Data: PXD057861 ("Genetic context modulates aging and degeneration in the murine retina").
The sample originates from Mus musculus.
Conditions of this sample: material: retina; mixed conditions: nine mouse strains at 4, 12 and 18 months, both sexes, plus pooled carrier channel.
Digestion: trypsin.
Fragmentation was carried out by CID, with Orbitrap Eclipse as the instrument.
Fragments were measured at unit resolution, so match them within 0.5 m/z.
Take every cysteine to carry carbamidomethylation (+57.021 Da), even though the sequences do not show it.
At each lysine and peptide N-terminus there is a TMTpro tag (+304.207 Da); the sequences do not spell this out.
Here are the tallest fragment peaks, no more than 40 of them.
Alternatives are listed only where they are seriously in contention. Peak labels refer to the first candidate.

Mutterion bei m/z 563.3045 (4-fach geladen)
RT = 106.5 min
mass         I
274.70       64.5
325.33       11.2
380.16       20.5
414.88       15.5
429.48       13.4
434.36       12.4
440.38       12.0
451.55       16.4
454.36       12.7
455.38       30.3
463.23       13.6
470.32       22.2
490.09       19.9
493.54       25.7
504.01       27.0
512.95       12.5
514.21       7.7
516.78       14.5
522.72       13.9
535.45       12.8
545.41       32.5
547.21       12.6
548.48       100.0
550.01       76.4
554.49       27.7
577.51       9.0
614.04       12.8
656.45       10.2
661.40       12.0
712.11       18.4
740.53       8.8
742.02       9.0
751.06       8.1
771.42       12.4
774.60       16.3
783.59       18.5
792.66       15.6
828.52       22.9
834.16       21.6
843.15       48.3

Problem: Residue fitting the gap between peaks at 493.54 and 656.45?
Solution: Subtraction gives 162.91, which matches the residue mass of tyrosine (Y) (163.06).

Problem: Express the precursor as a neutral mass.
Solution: 2249.189 Da, calculated as (m/z − 1.00728) × 4.

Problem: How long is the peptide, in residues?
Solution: It has 15 residues.

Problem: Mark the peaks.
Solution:
y1+ +K 451.55
y2+ +P 548.48
y2++ 274.70
y8++ 614.04
y10++ +PV 712.11
y11++ +G 740.53
b2+ +GM 493.54
b3+ +Y 656.45
b4+ +D 771.42
b5+ +G 828.52
b7++ +PV 512.95
b11++ 751.06
b7-H2O++ 504.01
b12-H2O++ 792.66
b13-H2O++ 843.15

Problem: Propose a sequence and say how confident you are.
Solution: GMYDGPVFDLTTTPK (99%)

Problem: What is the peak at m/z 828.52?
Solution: The ion b5+ gives the peak at m/z 828.52; it corresponds to the first 5 residues (GMYDG), charge 1+.

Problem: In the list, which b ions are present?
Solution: b2, b3, b4, b5, b7 and b11.